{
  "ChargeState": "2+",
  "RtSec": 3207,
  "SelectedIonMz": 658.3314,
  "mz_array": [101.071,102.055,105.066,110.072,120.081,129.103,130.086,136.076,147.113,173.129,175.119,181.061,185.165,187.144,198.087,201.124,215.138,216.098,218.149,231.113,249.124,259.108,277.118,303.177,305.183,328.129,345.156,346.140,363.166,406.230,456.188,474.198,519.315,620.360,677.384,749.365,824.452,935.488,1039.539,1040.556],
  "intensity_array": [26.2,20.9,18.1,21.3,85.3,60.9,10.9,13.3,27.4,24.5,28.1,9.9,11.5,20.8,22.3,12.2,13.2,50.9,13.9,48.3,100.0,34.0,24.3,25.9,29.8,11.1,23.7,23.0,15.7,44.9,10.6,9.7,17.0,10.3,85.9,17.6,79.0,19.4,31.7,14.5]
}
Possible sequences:
#1 EFSQFGTITSAK (99%)
Mods: none | Chemical formula: C59H90N14O20 | Theoretical neutral mass: 1314.6456 Da | Error: +2.0 ppm | Matched intensity: 78% | Bond coverage: 9 of 11 | Observed mass: 1314.648 Da
Fragment assignments:
* 101.071 = immonium Q
* 102.055 = a1
* 120.081 = immonium F
* 129.103 = y1-H2O
* 130.086 = y1-NH3
* 147.113 = y1
* 187.144 = internal-TI-CO
* 198.087 = internal-SQ-H2O
* 201.124 = y2-NH3
* 215.138 = internal-TI
* 216.098 = internal-SQ
* 218.149 = y2
* 249.124 = a2
* 259.108 = b2-H2O
* 277.118 = b2
* 305.183 = y3
* 345.156 = internal-FSQ-H2O
* 346.140 = b3-H2O
* 363.166 = internal-FSQ
* 406.230 = y4
* 474.198 = b4-H2O
* 519.315 = y5
* 620.360 = y6
* 677.384 = y7
* 824.452 = y8
* 935.488 = y9-NH3
* 1039.539 = y10

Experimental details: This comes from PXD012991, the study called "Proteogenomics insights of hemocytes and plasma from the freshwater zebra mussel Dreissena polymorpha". Source species: Dreissena polymorpha. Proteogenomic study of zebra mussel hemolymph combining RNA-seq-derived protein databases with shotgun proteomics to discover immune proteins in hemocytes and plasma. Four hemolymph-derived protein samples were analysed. Proteins were proteolysed with trypsin. The data come from Q Exactive.